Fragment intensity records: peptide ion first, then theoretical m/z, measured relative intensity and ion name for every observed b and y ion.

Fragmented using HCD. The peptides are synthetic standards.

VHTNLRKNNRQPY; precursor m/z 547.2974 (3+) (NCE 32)
182.0812 (rel. 10) = y1,
237.1346 (rel. 300) = b2,
279.1339 (rel. 30) = y2,
338.1823 (rel. 20) = b3,
594.8334 (rel. 20) = y9^2,
651.8549 (rel. 110) = y10^2,
681.3791 (rel. 10) = b11^2,
702.3787 (rel. 1000) = y11^2,
770.9082 (rel. 80) = y12^2

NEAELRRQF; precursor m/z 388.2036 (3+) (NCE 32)
166.0863 (rel. 110) = y1,
244.0928 (rel. 30) = b2,
303.6772 (rel. 90) = y4^2,
360.2192 (rel. 690) = y5^2,
424.7405 (rel. 1000) = y6^2,
450.2459 (rel. 70) = y3,
460.2591 (rel. 840) = y7^2,
524.7803 (rel. 220) = y8^2

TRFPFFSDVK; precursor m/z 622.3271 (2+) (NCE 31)
147.1128 (rel. 350) = y1,
246.1812 (rel. 600) = y2,
258.1561 (rel. 70) = b2,
361.2082 (rel. 30) = y3,
398.7107 (rel. 30) = b6^2,
405.2245 (rel. 50) = b3,
442.2267 (rel. 20) = b7^2,
448.2402 (rel. 50) = y4,
499.7402 (rel. 30) = b8^2,
595.3086 (rel. 20) = y5,
649.3456 (rel. 130) = b5,
742.3770 (rel. 10) = y6,
796.4141 (rel. 70) = b6,
839.4298 (rel. 50) = y7,
883.4461 (rel. 40) = b7,
986.4982 (rel. 40) = y8,
998.4730 (rel. 1000) = b8,
1097.5415 (rel. 120) = b9

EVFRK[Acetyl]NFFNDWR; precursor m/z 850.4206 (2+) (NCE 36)
175.1190 (rel. 130) = y1,
229.1183 (rel. 20) = b2,
361.1983 (rel. 1000) = y2,
532.2878 (rel. 50) = b4,
737.3365 (rel. 20) = y5,
816.4363 (rel. 20) = b6,
884.4050 (rel. 20) = y6,
963.5047 (rel. 20) = b7,
998.4479 (rel. 60) = y7,
1168.5535 (rel. 70) = y8,
1224.6160 (rel. 20) = b9,
1339.6429 (rel. 440) = b10